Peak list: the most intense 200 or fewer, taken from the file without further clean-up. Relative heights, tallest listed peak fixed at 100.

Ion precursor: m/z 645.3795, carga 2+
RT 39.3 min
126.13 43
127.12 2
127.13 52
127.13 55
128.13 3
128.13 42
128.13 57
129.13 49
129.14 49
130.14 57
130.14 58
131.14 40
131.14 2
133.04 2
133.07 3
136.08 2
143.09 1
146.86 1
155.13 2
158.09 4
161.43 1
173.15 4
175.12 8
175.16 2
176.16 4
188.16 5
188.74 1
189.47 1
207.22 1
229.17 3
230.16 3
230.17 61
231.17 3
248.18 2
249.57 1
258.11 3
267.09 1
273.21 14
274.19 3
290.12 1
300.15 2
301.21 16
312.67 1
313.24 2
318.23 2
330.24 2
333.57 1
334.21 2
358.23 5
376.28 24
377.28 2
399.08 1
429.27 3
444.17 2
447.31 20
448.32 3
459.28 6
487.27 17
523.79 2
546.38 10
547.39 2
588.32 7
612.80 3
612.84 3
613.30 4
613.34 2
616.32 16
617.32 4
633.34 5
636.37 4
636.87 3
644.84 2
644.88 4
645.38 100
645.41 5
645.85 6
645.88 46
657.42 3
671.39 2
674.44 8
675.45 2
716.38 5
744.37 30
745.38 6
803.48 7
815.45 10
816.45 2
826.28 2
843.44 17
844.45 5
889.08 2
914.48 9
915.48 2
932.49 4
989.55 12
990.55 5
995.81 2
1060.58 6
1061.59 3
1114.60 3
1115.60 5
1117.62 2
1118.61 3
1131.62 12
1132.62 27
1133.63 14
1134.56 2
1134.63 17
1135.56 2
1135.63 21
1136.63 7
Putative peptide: [TMT6plex]-AGEEQVAK[TMT6plex]
Match probability: 99%
Chemical formula: C50[13C]8H98N12[15N]2O18
Theoretical neutral mass: 1288.7393 Da
Bond coverage: 7 of 7
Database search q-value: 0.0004
Source protein: Neurofilament light polypeptide (Nefl, P08551)
Species: Mus musculus
Peptide ends: one end was not made by the enzyme
Order not fixed by the main ion series: none
Fragment ions: 126.13 is reporter, 127.12 is reporter, 127.13 is reporter, 127.13 is reporter, 128.13 is reporter, 128.13 is reporter, 128.13 is reporter, 129.13 is reporter, 129.14 is reporter, 130.14 is reporter, 130.14 is reporter, 131.14 is reporter, 131.14 is reporter, 230.17 is tag ion, 231.17 is tag ion 13C, 258.11 is internal EQ, 273.21 is a1, 301.21 is b1, 330.24 is a2, 358.23 is b2, 376.28 is y1, 377.28 is y1 13C, 444.17 is internal GEEQ, 447.31 is y2, 448.32 is y2 13C, 459.28 is a3, 487.27 is b3, 546.38 is y3, 547.39 is y3 13C, 588.32 is a4, 616.32 is b4, 617.32 is b4 13C, 636.37 is parent-H2O^2, 636.87 is parent-H2O^2 13C, 645.38 is parent^2, 645.88 is parent^2 13C, 657.42 is y4-NH3, 674.44 is y4, 675.45 is y4 13C, 716.38 is a5, 744.37 is b5, 745.38 is b5 13C, 803.48 is y5, 815.45 is a6, 816.45 is a6 13C, 843.44 is b6, 844.45 is b6 13C, 914.48 is b7, 915.48 is b7 13C, 989.55 is y7, 990.55 is y7 13C

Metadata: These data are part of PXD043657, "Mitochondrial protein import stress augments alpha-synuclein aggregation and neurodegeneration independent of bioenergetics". Source organism: Mus musculus. Sample details: material: spinal cord, Triton X-100 insoluble fraction; extract: 0.5% Triton X-100 insoluble fraction. The enzyme used for digestion was trypsin. The instrument in this experiment was Orbitrap Fusion Lumos.